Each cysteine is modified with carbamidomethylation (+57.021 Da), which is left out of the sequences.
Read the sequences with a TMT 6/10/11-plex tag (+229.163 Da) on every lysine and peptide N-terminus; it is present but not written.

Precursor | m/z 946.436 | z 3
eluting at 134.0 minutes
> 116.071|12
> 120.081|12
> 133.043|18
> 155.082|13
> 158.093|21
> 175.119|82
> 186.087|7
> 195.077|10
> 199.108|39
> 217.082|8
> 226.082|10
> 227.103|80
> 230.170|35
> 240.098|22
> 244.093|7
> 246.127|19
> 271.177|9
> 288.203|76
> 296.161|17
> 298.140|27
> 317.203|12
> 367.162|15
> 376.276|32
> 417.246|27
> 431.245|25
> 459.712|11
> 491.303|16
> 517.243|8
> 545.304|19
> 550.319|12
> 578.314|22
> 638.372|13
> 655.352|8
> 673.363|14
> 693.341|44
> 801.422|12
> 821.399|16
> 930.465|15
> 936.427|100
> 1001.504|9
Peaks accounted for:
936.43  b6
175.12  y1
227.10  PE internal
288.20  y2
693.34  b4
199.11  PE-CO internal
230.17  whole tag
417.25  y3
298.14  PEA internal
431.25  b2
578.31  b3
158.09  y1-NH3
545.30  y4
133.04  immonium C(cam)
821.40  b5
930.47  y7
673.36  y5
120.08  immonium F
801.42  y6
317.20  b1
550.32  a3
1001.50  y8
271.18  y2-NH3
655.35  y5-H2O
217.08  SE internal
244.09  DQ internal
186.09  NA internal
Matches:
#1 SNFDQDPEACLSENAEQQQELR	0.99
Chemical formula: C113[13C]4H182N33[15N]O46S
Calculated mass: 2836.2773 Da
Intensity explained: 79%
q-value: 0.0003
Protein match: Mg-protoporphyrin IX chelatase (chlI, Q4G388)
Species: Emiliania huxleyi
Residues the ladder does not order: P7-N14

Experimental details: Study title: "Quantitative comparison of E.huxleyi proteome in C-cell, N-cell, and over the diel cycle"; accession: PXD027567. The sample was obtained from Emiliania huxleyi. The peptides come from proteins digested with trypsin. Instrument: Q Exactive HF, HCD.